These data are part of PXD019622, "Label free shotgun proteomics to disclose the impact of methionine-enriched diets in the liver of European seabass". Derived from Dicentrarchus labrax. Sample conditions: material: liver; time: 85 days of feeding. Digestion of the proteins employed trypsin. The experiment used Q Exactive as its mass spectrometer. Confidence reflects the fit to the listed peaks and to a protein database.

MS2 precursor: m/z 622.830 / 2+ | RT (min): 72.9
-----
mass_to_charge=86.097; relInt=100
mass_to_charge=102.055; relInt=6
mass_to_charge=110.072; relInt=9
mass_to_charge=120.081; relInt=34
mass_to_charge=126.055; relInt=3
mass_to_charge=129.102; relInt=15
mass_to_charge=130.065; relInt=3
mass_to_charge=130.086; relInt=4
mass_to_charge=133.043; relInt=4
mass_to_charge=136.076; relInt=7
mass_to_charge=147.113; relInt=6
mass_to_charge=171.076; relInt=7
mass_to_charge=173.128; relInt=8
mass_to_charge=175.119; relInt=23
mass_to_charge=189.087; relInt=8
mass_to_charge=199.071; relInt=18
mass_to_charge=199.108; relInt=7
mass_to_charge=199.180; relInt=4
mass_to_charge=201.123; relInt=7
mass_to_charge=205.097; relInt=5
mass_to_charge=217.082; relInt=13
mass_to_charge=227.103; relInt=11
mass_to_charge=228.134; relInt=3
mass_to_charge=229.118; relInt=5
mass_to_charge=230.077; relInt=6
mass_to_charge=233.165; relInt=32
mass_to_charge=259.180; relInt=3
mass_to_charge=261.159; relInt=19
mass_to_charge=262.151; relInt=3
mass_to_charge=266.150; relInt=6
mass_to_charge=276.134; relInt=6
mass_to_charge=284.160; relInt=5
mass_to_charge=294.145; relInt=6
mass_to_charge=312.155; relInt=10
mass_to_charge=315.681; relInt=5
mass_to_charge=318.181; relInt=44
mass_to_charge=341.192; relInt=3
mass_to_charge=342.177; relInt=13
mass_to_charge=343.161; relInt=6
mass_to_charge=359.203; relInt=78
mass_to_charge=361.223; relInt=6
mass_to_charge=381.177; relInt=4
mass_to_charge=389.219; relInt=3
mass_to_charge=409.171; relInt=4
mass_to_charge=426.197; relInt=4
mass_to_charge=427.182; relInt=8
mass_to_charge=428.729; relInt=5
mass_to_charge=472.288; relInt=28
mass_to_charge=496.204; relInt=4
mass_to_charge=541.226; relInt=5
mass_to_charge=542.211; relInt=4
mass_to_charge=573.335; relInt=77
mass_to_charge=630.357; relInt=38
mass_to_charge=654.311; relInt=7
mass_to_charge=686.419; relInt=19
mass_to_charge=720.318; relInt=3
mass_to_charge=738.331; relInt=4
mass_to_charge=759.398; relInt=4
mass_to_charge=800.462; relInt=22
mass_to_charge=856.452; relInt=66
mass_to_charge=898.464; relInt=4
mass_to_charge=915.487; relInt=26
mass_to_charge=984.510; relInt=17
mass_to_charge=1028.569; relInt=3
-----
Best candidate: ESIDNLTIPSR
Confidence: confident, 99%
Modifications: none
Chemical formula: C52H89N15O20
Bond coverage: 9 of 10
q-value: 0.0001
Peak identities: {"y1": 175.119, "y2": 262.151, "y3": 359.203, "y4": 472.288, "y5": 573.335, "y6": 686.419, "y7": 800.462, "y8": 915.487, "y9": 1028.569, "b2": 217.082, "y3-18": 341.192, "y3-17": 342.177, "y8-17": 898.464, "b2-18": 199.071, "b3-18": 312.155, "b4-18": 427.182, "b5-18": 541.226, "b5-17": 542.211, "b6-18": 654.311, "a1": 102.055, "a2": 189.087, "internal SI-28": 173.128, "internal SI": 201.123, "internal NL": 228.134, "internal ID": 229.118, "internal DN": 230.077, "internal IDN": 343.161, "imm L/I": 86.097}